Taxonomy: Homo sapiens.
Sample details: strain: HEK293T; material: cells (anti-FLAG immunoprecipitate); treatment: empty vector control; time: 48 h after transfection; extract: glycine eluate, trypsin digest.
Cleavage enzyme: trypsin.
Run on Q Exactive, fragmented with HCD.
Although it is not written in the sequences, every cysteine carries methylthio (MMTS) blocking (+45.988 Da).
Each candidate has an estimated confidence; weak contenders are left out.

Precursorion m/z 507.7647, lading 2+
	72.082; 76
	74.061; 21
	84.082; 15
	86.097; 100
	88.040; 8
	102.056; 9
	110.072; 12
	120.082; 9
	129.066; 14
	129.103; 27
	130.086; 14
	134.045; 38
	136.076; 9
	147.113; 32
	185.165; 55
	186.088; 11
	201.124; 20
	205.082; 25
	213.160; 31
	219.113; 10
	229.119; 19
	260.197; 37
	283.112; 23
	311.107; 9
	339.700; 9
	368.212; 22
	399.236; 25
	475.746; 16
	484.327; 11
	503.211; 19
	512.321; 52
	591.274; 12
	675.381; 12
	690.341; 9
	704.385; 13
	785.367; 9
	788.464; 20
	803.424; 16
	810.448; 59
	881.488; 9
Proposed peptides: {"RLEIPSGGAD": 0.90}
Formula: C42H71N13O16
Monoisotopic mass: 1013.5142 Da
Error: +0.7 ppm
Intensity explained: 42%
Backbone bonds with an ion: 4 of 9
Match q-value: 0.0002
Order not fixed by the main ion series: R1-E3, P5-G8
Annotated peaks:
134.045  y1
205.082  y2
503.211  y6
399.236  b3
512.321  b4
810.448  b8
881.488  b9
339.700  b6-H2O^2
368.212  b7-H2O^2
484.327  a4
186.088  GGA internal
86.097  Imm-L/I
88.040  Imm-D
102.056  Imm-E